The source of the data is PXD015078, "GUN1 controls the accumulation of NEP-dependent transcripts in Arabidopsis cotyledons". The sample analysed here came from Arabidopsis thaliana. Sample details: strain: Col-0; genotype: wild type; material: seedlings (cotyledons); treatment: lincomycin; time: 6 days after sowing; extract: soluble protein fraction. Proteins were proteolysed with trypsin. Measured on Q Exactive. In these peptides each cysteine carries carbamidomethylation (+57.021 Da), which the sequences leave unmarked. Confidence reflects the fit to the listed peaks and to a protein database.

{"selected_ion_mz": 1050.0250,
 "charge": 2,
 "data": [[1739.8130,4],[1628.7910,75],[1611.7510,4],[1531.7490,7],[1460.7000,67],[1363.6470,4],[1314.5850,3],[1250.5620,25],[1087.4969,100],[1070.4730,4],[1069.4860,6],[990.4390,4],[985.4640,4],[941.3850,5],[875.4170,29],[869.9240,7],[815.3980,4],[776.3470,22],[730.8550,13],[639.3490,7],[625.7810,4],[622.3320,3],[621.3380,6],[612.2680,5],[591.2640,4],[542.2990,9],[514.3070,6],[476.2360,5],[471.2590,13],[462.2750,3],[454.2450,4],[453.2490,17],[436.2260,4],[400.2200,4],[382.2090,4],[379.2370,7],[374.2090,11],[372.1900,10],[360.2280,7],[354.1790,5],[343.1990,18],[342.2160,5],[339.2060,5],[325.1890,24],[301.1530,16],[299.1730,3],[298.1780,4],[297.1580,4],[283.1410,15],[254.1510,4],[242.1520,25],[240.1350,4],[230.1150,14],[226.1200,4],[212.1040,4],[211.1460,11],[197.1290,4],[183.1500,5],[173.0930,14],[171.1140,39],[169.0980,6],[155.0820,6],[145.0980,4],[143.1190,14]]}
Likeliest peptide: AVATQPAPLYPDVGQDEAEK (99%)
Elemental formula: C92H143N23O33 | Bond coverage: 14 of 19 | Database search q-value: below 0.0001
Fragment ions:
- 143.12: a2+
- 145.10: internal-AT-CO
- 155.08: internal-AT-H2O
- 169.10: internal-PA
- 171.11: b2+
- 173.09: internal-AT
- 183.15: internal-PL-CO
- 211.15: internal-PL
- 212.10: internal-TQ-H2O
- 226.12: internal-QP
- 230.12: internal-TQ
- 242.15: b3+
- 283.14: internal-ATQ-H2O
- 297.16: internal-QPA
- 301.15: internal-ATQ
- 325.19: b4-H2O+
- 343.20: b4+
- 374.21: internal-PLY
- 379.24: internal-PAPL
- 400.22: internal-VATQ
- 453.25: b5-H2O+
- 471.26: b5+
- 476.24: y4+
- 542.30: internal-PAPLY
- 591.26: y5+
- 612.27: internal-PDVGQD
- 621.34: b7-H2O+
- 625.78: y11++
- 639.35: b7+
- 730.86: y13++
- 776.35: y7+
- 869.92: y16-H2O++
- 875.42: y8+
- 990.44: y9+
- 1069.49: y10-H2O+
- 1070.47: y10-NH3+
- 1087.50: y10+
- 1250.56: y11+
- 1363.65: y12+
- 1460.70: y13+
- 1531.75: y14+
- 1611.75: y15-NH3+
- 1628.79: y15+
- 1739.81: y16-NH3+